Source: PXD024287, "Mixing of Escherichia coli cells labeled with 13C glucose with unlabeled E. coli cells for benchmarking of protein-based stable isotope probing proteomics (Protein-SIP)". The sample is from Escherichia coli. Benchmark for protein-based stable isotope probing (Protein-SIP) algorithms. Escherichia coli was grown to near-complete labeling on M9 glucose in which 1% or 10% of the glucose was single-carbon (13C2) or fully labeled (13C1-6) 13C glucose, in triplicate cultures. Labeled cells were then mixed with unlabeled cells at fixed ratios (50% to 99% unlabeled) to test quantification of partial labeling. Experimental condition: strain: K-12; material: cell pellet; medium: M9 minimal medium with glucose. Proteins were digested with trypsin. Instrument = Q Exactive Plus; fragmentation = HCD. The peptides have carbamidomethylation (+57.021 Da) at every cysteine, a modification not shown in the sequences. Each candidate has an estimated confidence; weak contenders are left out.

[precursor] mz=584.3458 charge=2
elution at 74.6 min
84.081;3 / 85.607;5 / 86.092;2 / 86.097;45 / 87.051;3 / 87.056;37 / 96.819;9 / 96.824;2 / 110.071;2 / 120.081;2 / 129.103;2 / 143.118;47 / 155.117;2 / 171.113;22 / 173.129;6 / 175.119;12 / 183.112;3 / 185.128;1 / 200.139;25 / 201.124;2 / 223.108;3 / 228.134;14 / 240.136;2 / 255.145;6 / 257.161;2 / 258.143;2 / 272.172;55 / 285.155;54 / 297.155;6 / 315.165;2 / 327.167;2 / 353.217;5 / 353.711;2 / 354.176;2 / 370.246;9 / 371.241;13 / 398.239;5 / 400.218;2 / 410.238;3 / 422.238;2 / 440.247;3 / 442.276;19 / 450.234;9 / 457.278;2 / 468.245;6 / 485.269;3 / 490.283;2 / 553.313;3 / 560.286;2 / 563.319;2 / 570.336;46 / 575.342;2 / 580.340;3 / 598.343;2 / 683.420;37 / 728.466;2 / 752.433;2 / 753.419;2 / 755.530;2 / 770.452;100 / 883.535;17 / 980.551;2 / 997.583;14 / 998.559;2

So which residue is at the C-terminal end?
The residue is arginine (R).

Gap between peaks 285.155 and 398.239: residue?
Subtraction gives 113.084, which matches the residue mass of leucine or isoleucine (L/I) (113.084).

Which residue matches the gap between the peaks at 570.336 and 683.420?
The gap is 113.084, which matches leucine or isoleucine (L/I), residue mass 113.084.

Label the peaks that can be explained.
y7+ 770.45
y2+ 272.17
b3+ 285.16
a2+ 143.12
y5+ 570.34
imm(L/I) 86.10
y6+ 683.42
imm(N) 87.06
int LN-CO 200.14
b2+ 171.11
y4+ 442.28
y8+ 883.54
y9+ 997.58
int LN 228.13
y3+ 371.24
y1+ 175.12
a4+ 370.25
y2-NH3+ 255.15
int NLS-H2O 297.16
int LS-CO 173.13
b5-NH3+ 468.25
b4+ 398.24
b6-H2O+ 580.34
b5+ 485.27
int LS-H2O 183.11
y5-NH3+ 553.31
int LS 201.12
int NLS 315.17
y9-NH3+ 980.55
y7-NH3+ 753.42
a3+ 257.16
int SIQA 400.22
y9-H2O++ 490.28
prec-H2O++ 575.34
a5+ 457.28

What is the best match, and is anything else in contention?
GLNLSIQAVPR
Confidence in the match: confident
Other contenders: none

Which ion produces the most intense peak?
It is y7+ at m/z 770.452: the last 7 residues (SIQAVPR), charge 1+.

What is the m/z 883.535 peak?
Peak at m/z 883.535, assigned y8+: the last 8 residues (LSIQAVPR), charge 1+.

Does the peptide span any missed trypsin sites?
The peptide contains none.

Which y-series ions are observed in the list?
y1, y2, y3, y4, y5, y6, y7, y8 and y9.